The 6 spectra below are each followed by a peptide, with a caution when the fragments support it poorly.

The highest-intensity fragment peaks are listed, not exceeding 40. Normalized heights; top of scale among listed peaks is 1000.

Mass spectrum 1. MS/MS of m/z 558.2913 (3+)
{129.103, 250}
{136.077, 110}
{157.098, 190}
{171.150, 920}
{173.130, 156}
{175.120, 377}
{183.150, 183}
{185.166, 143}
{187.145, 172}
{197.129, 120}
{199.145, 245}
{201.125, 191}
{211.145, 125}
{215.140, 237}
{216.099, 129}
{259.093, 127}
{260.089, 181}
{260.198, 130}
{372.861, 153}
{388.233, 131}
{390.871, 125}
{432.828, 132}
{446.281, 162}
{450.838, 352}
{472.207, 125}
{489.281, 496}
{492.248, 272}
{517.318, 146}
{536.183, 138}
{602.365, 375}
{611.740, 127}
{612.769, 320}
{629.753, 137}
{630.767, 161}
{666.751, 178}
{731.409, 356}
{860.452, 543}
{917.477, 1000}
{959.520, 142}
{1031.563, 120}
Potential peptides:
- GVSN[+0.9840]GVQAVEEITNVR, very likely
Measured neutral mass: 1671.852 Da; Residues whose order the peaks leave open: G1-V2, S3-A8, N14-V15
Fragment matches: 860.452 (y7), 489.281 (y4), 175.120 (y1), 602.365 (y5), 731.409 (y6), 129.103 (a2), 157.098 (b2), 260.089 (SN[+0.9840]G internal), 959.520 (y8), 388.233 (y3)

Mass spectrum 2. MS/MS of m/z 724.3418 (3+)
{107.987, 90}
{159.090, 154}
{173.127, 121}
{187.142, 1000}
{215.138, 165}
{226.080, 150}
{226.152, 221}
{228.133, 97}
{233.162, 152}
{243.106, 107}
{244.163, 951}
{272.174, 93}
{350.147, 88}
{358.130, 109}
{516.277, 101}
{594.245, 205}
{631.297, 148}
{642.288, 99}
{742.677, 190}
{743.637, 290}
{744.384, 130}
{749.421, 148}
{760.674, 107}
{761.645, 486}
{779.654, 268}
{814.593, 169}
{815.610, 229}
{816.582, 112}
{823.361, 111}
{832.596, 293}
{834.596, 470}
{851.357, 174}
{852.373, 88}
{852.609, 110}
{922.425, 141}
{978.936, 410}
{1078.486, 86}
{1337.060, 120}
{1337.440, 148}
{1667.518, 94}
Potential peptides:
- TLNQDWAVQYWIDNGTPK with a sodium ion in place of a proton (+21.982 Da) (unlocalised), toss-up
Measured neutral mass: 2170.004 Da
Fragment matches: 187.142 (a2), 244.163 (y2), 978.936 (y16²⁺), 226.152 (y2-H2O), 594.245 (b5), 851.357 (b7), 215.138 (b2), 159.090 (W immonium), 631.297 (y6), 744.384 (y7), 823.361 (a7), 243.106 (NQ internal), 516.277 (y5), 228.133 (LN internal), 350.147 (YW internal), 1078.486 (b9)

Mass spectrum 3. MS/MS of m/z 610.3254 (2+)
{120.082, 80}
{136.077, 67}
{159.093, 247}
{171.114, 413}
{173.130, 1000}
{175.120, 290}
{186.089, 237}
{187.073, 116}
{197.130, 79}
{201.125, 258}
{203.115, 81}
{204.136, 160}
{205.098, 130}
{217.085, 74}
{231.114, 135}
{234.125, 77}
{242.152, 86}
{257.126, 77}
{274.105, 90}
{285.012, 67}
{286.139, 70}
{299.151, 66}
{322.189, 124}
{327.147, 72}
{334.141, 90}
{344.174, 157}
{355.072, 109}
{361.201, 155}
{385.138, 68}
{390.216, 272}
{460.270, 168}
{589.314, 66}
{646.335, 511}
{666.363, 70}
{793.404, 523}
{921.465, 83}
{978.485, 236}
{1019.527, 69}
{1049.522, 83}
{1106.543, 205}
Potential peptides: no reliable match
Measured neutral mass: 1218.636 Da

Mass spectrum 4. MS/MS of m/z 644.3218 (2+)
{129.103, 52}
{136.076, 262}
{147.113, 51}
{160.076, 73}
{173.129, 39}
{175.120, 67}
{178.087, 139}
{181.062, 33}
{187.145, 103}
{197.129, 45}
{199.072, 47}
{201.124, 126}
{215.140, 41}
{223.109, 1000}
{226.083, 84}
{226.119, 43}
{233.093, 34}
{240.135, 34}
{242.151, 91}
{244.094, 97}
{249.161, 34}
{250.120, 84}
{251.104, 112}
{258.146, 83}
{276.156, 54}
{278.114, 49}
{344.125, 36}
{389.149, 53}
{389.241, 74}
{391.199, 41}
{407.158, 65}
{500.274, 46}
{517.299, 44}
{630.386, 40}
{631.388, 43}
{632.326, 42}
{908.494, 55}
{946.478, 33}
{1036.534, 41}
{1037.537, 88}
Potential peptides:
- SYENYLQLEK via the M+1 peak, near certain
Measured neutral mass: 1286.629 Da (M+1 peak); Residues whose order the peaks leave open: S1-Y2, E3-Y5
Fragment matches: 223.109 (a2), 136.076 (Y immonium), 251.104 (b2), 244.094 (EN internal), 242.151 (LQ internal), 1037.537 (y8 M+1), 226.083 (EN-H2O internal), 250.120 (NY-CO internal), 258.146 (y2-H2O), 389.241 (y3), 407.158 (YEN internal), 276.156 (y2), 389.149 (YEN-H2O internal), 129.103 (y1-H2O), 147.113 (y1), 278.114 (NY internal), 500.274 (y4-NH3), 517.299 (y4), 631.388 (y5 M+1), 1036.534 (y8), 391.199 (NYL internal), 630.386 (y5), 233.093 (b2-H2O)

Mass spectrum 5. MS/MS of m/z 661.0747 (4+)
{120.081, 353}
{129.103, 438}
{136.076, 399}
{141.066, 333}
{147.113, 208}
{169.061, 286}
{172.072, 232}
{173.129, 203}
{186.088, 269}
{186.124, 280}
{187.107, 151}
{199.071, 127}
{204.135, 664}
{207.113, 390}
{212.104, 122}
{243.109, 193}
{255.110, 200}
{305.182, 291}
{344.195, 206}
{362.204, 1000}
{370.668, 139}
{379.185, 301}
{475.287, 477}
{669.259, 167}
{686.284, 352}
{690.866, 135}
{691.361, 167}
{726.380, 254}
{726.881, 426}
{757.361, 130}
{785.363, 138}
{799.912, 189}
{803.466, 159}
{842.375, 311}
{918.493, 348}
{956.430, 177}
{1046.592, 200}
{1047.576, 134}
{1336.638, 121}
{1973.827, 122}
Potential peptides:
- ANDNRN[+0.9840]VGNSFAGNYKDTNIIGTGK, toss-up
- ANDN[+0.9840]RNVGNSFAGNYKDTNIIGTGK, long shot
The site of the modification is ambiguous.
Measured neutral mass: 2640.270 Da
Fragment matches (best match): 362.204 (y4), 204.135 (y2), 475.287 (y5), 129.103 (y1-H2O), 726.881 (y14²⁺ M+1), 136.076 (Y immonium), 120.081 (F immonium), 686.284 (b6), 918.493 (y9), 842.375 (b8), 305.182 (y3), 169.061 (b2-NH3), 186.124 (y2-H2O), 186.088 (b2), 726.380 (y14²⁺), 172.072 (GN internal), 147.113 (y1), 344.195 (y4-H2O), 1046.592 (y10), 243.109 (AGN internal), 799.912 (y15²⁺), 956.430 (b9), 669.259 (b6-NH3), 803.466 (y8), 187.107 (y2-NH3), 785.363 (b7), 690.866 (y13²⁺), 757.361 (a7)

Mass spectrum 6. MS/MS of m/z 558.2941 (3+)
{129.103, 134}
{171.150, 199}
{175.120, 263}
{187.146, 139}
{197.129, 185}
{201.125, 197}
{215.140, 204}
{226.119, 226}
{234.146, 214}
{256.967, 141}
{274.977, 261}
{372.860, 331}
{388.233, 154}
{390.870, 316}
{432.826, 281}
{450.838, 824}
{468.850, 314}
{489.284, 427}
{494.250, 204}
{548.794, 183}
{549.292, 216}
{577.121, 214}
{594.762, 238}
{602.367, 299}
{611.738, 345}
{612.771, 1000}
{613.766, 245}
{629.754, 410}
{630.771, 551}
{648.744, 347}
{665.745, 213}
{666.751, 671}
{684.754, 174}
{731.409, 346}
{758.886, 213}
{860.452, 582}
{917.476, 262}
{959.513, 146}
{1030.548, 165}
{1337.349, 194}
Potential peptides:
- GVSN[+0.9840]GVQAVEEITNVR, likely
- GVSNGVQAVEEITNVR via the M+1 peak, long shot
Either deamidation, or the instrument picked a heavier isotope.
Measured neutral mass: 1671.860 Da
Fragment matches (best match): 860.452 (y7), 489.284 (y4), 731.409 (y6), 602.367 (y5), 175.120 (y1), 226.119 (b3-H2O), 758.886 (y14²⁺), 1030.548 (y9), 388.233 (y3), 959.513 (y8), 129.103 (a2)

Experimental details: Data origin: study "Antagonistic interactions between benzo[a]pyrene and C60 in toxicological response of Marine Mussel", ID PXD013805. Organism: Mytilus galloprovincialis. Sample conditions: material: digestive gland. The proteins had been digested by trypsin. MS instrument: LTQ Orbitrap Velos.